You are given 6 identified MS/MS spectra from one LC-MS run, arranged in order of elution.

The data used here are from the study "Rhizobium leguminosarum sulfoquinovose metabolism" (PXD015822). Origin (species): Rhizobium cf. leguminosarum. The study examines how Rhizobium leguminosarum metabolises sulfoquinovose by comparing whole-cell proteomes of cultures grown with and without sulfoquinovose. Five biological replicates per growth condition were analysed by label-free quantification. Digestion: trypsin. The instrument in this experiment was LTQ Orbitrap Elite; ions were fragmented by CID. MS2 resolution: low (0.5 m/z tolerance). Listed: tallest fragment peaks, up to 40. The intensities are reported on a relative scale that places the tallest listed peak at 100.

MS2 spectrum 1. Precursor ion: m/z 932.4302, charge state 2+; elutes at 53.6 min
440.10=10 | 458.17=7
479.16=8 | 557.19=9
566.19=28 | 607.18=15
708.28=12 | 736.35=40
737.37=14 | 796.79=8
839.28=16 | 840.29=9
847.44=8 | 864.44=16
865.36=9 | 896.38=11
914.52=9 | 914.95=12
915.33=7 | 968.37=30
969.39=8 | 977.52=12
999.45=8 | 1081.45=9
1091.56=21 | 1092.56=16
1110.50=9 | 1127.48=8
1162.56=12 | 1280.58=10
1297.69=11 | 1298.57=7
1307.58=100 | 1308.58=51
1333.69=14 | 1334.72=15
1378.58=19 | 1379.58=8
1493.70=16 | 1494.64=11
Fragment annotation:
- y5, 607.18
- y6, 708.28
- y7, 839.28
- y8, 968.37
- y9, 1081.45
- y11, 1307.58
- y12, 1378.58
- y13, 1493.70
- y14 2+, 796.79
- b6, 557.19
- b9, 896.38
- a5, 458.17
- y7 iso1, 840.29
- y8 iso1, 969.39
- y11 iso1, 1308.58
- y12 iso1, 1379.58
- y13 iso1, 1494.64
ID: VTAVDAPEIEMTGC[Carbamidomethyl]NTR 99%
Modifications: carbamidomethylation on C14 | Share of listed intensity explained: 53% | Cleavages seen: 9 of 16 | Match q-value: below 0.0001

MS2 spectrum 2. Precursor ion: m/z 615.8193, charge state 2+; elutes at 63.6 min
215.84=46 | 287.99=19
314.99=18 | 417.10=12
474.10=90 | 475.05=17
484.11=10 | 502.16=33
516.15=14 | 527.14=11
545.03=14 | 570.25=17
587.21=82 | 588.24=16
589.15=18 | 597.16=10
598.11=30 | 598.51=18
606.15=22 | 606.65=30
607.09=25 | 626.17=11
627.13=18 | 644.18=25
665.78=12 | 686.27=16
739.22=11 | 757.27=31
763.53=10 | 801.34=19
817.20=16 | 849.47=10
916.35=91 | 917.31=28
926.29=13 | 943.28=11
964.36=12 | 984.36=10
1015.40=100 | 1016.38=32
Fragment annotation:
- y2, 287.99
- y3, 417.10
- y4, 474.10
- y5, 587.21
- y6, 686.27
- y7, 801.34
- y8, 916.35
- y9, 1015.40
- b2, 215.84
- b3, 314.99
- b5, 545.03
- b6, 644.18
- b7, 757.27
- b9, 943.28
- b5-H2O, 527.14
- b6-H2O, 626.17
- b6-NH3, 627.13
- b7-H2O, 739.22
- b9-NH3, 926.29
- precursor-H2O 2+, 606.65
- y4 iso1, 475.05
- y5 iso1, 588.24
- y8 iso1, 917.31
- y9 iso1, 1016.38
ID: SQVDDVLGEIR 99%
Modifications: none | Share of listed intensity explained: 74% | Cleavages seen: 8 of 10 | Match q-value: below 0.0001

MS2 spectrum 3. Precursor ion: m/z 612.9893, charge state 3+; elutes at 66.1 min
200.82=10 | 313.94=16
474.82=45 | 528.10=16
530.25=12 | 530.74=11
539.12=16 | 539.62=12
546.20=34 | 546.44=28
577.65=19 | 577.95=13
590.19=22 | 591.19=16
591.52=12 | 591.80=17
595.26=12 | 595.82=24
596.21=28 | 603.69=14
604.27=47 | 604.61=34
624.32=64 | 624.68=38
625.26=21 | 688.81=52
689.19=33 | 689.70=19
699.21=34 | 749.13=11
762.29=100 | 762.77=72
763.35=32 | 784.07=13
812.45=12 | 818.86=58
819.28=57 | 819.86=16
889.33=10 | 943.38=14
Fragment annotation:
- y9 2+, 474.82
- y10 2+, 539.12
- y11 2+, 596.21
- y12 2+, 624.32
- y13 2+, 688.81
- y14 2+, 762.29
- y15 2+, 818.86
- y15 3+, 546.44
- b5, 590.19
- b8, 889.33
ID: AEIFEGLEPGGHVVLNR 90%
Modifications: none | Share of listed intensity explained: 38% | Cleavages seen: 7 of 16 | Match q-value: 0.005

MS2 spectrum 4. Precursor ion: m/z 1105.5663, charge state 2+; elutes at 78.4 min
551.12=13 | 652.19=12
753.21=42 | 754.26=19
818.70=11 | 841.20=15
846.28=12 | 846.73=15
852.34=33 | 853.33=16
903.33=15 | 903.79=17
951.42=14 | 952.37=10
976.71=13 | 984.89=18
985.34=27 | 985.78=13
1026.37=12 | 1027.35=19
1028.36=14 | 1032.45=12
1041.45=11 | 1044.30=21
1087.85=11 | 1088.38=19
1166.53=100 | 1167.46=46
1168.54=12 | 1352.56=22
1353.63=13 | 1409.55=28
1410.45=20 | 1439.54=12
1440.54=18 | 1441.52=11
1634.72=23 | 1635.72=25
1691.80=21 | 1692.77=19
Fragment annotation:
- y4, 551.12
- y5, 652.19
- y6, 753.21
- y7, 852.34
- y8, 951.42
- y11, 1166.53
- y12, 1352.56
- y13, 1409.55
- y15, 1634.72
- y16, 1691.80
- y16 2+, 846.28
- y17 2+, 903.79
- y18 2+, 985.34
- y19 2+, 1041.45
- b10, 1044.30
- b9-NH3, 841.20
- b10-H2O, 1026.37
- b10-NH3, 1027.35
- b15-H2O, 1439.54
- b15-NH3, 1440.54
- y6 iso1, 754.26
- y7 iso1, 853.33
- y8 iso1, 952.37
- b10-NH3 iso1, 1028.36
- y11 iso1, 1167.46
- y12 iso1, 1353.63
- y13 iso1, 1410.45
- b15-NH3 iso1, 1441.52
- y15 iso1, 1635.72
- y16 iso1, 1692.77
ID: GAIYNGPQGWGGTVVTTQLYK 99%
Modifications: none | Share of listed intensity explained: 83% | Cleavages seen: 13 of 20 | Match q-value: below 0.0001

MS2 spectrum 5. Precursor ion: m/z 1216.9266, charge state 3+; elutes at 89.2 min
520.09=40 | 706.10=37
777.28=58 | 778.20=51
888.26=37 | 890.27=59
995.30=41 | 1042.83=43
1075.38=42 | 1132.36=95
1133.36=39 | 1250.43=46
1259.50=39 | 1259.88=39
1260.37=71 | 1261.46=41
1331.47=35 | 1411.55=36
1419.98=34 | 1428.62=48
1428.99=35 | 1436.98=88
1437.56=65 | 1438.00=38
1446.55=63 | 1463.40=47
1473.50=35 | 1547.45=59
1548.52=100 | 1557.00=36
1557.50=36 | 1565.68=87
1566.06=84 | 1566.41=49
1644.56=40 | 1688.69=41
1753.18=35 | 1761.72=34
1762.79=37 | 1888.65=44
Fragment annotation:
- y6, 520.09
- y7, 706.10
- y8, 777.28
- y9, 890.27
- y11, 1075.38
- y12, 1132.36
- y13, 1260.37
- y14, 1331.47
- y15, 1446.55
- y16, 1547.45
- y18, 1761.72
- b14, 1428.62
- b17 2+, 888.26
- b19 2+, 995.30
- b24 2+, 1259.50
- b28 2+, 1436.98
- b30 2+, 1565.68
- y12 iso1, 1133.36
- y13 iso1, 1261.46
- y18 iso1, 1762.79
ID: NISSGVAHVNSTFNNTMITITDAQGNAIAWSSAGAK 90%
Modifications: none | Share of listed intensity explained: 53% | Cleavages seen: 14 of 35 | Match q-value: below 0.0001

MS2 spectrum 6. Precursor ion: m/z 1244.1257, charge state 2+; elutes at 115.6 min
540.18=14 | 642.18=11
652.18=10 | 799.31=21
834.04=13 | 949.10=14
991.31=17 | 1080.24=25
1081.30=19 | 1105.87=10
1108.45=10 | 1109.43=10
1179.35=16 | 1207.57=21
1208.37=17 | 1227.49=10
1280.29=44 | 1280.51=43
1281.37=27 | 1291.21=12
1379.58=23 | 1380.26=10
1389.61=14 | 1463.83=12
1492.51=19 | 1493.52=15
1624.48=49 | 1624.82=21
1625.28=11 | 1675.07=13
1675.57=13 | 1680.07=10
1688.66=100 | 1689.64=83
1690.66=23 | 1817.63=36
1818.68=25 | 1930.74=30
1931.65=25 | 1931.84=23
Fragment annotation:
- y9, 949.10
- y10, 1080.24
- y11, 1179.35
- y12, 1280.29
- y13, 1379.58
- y14, 1492.51
- y16, 1688.66
- y17, 1817.63
- y18, 1930.74
- b8, 799.31
- b11, 1108.45
- b12, 1207.57
- b7-H2O, 652.18
- b14-H2O, 1389.61
- a7, 642.18
- y10 iso1, 1081.30
- b12 iso1, 1208.37
- y14 iso1, 1493.52
- y16 iso1, 1689.64
- y17 iso1, 1818.68
- y18 iso1, 1931.65
ID: LGASEVIEPVLVTVMDGDVEAMGR 90%
Modifications: none | Share of listed intensity explained: 63% | Cleavages seen: 9 of 23 | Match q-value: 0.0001